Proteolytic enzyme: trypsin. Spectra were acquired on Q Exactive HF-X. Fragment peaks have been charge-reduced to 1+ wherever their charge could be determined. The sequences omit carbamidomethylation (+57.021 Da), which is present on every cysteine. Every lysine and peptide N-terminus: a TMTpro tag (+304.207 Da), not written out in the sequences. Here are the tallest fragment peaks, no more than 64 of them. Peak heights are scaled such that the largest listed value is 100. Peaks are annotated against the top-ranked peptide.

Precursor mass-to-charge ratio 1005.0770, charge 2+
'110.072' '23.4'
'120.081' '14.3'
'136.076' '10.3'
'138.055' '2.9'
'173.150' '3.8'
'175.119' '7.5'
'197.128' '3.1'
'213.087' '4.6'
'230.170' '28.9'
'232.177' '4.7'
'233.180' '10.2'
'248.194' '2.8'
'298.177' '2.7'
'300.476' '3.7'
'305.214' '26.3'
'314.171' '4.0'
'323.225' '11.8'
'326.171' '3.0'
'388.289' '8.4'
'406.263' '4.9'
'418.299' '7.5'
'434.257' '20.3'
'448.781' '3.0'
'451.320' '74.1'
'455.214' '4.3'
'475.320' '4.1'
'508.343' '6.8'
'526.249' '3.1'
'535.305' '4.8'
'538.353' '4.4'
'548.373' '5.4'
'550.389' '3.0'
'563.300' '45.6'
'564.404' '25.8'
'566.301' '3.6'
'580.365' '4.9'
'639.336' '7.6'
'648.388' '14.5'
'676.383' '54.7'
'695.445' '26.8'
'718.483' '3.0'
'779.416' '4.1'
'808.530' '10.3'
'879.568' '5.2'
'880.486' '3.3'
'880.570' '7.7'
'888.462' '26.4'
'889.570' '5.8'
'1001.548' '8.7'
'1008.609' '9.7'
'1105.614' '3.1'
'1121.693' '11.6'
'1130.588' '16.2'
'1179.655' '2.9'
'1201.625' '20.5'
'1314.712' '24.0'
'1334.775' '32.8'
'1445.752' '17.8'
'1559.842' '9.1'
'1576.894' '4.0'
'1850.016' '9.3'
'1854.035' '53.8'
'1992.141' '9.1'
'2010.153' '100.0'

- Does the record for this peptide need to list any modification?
  No, none to report.

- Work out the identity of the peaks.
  {"int. PD": 213.087, "whole tag": 305.214, "int. IEA": 314.171, "int. LPD": 326.171, "a1": 406.263, "b1": 434.257, "y1": 451.320, "int. ELPD": 455.214, "int. PDIEA": 526.249, "a2": 535.305, "b2": 563.300, "y2": 564.404, "int. PDIEAL": 639.336, "a3": 648.388, "b3": 676.383, "y3": 695.445, "y4": 808.530, "y5": 879.568, "b5": 888.462, "b6": 1001.548, "y6": 1008.609, "y7": 1121.693, "b7": 1130.588, "b8": 1201.625, "b9": 1314.712, "b10": 1445.752}

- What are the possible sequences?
  EELPDIEALMIK - 0.99